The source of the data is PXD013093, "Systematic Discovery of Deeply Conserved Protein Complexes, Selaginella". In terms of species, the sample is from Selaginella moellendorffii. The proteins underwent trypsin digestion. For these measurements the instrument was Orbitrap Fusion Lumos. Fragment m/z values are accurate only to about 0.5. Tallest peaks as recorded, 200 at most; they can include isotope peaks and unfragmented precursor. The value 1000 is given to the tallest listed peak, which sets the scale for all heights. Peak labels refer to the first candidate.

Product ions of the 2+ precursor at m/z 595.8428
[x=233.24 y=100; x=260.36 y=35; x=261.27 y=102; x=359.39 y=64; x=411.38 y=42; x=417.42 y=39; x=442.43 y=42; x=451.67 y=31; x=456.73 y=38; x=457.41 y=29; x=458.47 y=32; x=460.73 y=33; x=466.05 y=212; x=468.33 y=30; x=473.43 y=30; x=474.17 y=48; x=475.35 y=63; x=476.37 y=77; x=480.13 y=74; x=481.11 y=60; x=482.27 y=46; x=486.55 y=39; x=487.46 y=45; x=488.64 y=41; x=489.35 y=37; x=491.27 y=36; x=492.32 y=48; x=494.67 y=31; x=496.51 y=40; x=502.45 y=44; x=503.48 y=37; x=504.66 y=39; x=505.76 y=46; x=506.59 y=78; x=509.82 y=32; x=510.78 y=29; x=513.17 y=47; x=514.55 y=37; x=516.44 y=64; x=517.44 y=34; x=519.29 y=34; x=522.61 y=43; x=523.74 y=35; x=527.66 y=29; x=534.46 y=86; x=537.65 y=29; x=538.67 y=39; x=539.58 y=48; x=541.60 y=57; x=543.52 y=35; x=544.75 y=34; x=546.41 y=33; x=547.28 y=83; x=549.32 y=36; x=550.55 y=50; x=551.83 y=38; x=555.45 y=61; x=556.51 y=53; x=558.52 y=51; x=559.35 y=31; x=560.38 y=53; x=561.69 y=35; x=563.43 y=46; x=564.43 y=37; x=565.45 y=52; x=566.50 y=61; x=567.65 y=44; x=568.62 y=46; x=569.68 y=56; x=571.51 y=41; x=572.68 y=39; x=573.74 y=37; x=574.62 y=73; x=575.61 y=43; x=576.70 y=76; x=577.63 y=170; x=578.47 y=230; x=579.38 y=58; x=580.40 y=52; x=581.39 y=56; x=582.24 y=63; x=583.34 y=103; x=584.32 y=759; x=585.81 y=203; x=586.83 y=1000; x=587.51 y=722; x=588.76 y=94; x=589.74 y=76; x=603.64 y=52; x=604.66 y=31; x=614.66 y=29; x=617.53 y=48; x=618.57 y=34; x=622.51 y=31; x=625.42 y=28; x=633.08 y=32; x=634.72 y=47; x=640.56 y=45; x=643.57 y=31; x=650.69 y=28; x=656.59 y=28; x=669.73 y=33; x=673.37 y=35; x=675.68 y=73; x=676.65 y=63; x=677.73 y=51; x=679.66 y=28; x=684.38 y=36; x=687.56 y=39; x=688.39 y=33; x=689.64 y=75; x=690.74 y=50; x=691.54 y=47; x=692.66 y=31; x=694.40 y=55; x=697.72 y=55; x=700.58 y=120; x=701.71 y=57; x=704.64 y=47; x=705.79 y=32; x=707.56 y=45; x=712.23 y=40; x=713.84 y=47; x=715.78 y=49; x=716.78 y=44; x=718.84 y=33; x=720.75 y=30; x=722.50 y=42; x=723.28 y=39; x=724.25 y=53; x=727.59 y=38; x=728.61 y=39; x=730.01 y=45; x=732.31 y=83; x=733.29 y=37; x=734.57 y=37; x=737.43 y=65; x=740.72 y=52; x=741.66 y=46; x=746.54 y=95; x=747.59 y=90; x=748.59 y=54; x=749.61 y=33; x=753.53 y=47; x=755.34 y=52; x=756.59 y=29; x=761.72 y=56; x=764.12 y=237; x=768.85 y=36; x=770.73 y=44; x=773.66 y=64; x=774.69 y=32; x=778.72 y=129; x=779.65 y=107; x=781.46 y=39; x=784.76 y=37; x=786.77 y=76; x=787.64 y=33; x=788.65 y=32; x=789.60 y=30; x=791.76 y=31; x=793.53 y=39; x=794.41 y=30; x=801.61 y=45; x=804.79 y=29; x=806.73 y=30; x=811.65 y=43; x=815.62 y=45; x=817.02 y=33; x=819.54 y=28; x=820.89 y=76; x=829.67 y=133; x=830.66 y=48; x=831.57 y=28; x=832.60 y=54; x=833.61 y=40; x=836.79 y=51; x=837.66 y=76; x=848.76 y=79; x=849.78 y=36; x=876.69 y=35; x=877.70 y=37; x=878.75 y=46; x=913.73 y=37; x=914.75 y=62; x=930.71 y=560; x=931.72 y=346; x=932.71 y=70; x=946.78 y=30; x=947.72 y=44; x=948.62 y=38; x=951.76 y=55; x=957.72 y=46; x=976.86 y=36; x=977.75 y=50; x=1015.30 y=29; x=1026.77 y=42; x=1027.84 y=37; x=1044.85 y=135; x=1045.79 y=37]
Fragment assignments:
y2 +IK: 260.36
y3 +V: 359.39
y4 +V: 458.47
y6 +NQ: 700.58
y7 +E: 829.67
y8 +T: 930.71
y8^2: 466.05
b2 +FL: 261.27
b7: 832.60
b9 +VI: 1044.85
a2: 233.24
y6+i: 701.71
y7+i: 830.66
b9+i: 1045.79
Peptide call: FLTENQVVIK
How sure: 99%
Close rivals: -
PTMs: none | Calculated mass: 1189.6707 Da | Neutral mass: 1189.671 Da